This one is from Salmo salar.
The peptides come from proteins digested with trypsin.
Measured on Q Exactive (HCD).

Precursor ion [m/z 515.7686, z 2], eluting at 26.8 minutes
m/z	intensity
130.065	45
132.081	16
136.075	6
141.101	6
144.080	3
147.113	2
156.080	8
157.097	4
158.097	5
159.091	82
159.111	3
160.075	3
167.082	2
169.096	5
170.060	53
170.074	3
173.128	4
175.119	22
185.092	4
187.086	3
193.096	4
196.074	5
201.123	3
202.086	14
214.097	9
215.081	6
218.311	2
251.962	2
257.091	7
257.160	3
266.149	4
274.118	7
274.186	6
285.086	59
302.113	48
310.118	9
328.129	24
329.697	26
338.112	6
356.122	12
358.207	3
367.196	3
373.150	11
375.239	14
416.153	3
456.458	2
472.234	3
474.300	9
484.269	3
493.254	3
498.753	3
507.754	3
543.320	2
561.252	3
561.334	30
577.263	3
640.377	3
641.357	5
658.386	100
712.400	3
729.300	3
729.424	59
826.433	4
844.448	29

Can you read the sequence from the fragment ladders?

With m/z 515.7686 and charge 2+, the precursor has a neutral mass of 1029.523 Da.

Start at 19.018 (water plus a proton) and follow the y series from the C-terminus:
y1 175.119: +156.101 = R
y2 274.186: +99.067 = V
y3 375.239: +101.053 = T
y4 474.300: +99.061 = V
y5 561.334: +87.034 = S
y6 658.386: +97.052 = P
y7 729.424: +71.038 = A
y8 844.448: +115.024 = D
From: last y ion; to: whole peptide (MH+); difference: 186.08 = W

Take a proton (1.007) as the start and read the b series from the N-terminus:
b2 302.113: +301.106 = a gap that fits D + W (order open)
b3 373.150: +71.037 = A

WDAPSVTVR matches; calculated mass 1029.524 Da.

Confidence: high
Labelled peaks: 141.101 AP-CO internal; 157.097 PS-CO internal; 159.091 Imm-W; 167.082 PS-H2O internal; 169.096 AP internal; 173.128 VT-CO internal; 175.119 y(1); 185.092 PS internal; 201.123 VT internal; 257.160 y(2)-NH3; 274.118 a(2); 274.186 y(2); 302.113 b(2); 329.697 y(6)++; 358.207 y(3)-NH3; 373.150 b(3); 375.239 y(3); 474.300 y(4); 543.320 y(5)-H2O; 561.334 y(5); 640.377 y(6)-H2O; 641.357 y(6)-NH3; 658.386 y(6); 712.400 y(7)-NH3; 729.424 y(7); 826.433 y(8)-H2O; 844.448 y(8)